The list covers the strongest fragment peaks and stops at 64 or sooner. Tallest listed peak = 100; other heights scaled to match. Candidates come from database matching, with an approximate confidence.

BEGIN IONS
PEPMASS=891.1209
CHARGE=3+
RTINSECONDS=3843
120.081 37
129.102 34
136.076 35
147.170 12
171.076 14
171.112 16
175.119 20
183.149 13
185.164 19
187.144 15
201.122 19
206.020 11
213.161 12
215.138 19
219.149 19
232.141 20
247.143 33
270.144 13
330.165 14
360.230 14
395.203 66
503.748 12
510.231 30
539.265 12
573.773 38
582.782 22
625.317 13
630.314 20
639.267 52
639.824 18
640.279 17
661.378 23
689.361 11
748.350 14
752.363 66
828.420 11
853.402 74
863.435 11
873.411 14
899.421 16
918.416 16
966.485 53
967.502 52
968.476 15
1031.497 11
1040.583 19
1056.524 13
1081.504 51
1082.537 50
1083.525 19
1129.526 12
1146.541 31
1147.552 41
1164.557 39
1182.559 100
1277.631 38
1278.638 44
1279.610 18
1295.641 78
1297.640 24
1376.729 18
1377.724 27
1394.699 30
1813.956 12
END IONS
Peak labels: 1182.559 = y10, 1295.641 = y11, 853.402 = y7, 752.363 = y6, 395.203 = y3, 966.485 = y8, 639.267 = y5, 1081.504 = y9, 1278.638 = y11-NH3, 1147.552 = y22-H2O++, 1164.557 = b12, 573.773 = b12-H2O++, 1277.631 = b13, 120.081 = F immonium, 136.076 = Y immonium, 247.143 = b2, 1146.541 = b12-H2O, 1394.699 = y12, 510.231 = y4, 1377.724 = b14 iso1, 582.782 = b12++, 630.314 = b13-H2O++, 175.119 = y1, 232.141 = y2, 219.149 = a2, 201.122 = int SL, 1083.525 = y21-H2O++, 215.138 = int IT, 185.164 = int LV-CO, 1376.729 = b14, 639.824 = y11-NH3++, 187.144 = int IT-CO, 330.165 = int ITD, 360.230 = b3, 213.161 = int LV, 503.748 = b10++, 539.265 = b11++, 689.361 = y12-NH3++
Peptide matches:
- VFLKGGSDSDASLVITDLTLEDYGR [very strong]
Modified residues: none
Calculated monoisotopic mass: 2670.3388 Da
Matched intensity: 73%
Source protein: Hyaluronan and proteoglycan link protein 1 (HAPLN1, P10915)
Stretches of unproven order: V1-F2, K4-D10

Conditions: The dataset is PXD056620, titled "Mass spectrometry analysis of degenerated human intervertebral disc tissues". Taxon: Homo sapiens. Conditions of this sample: material: intervertebral disc; clinical group: degenerative disc disease. Proteolytic enzyme: trypsin. The fragmentation method was HCD, and the measurements were made on Q Exactive HF.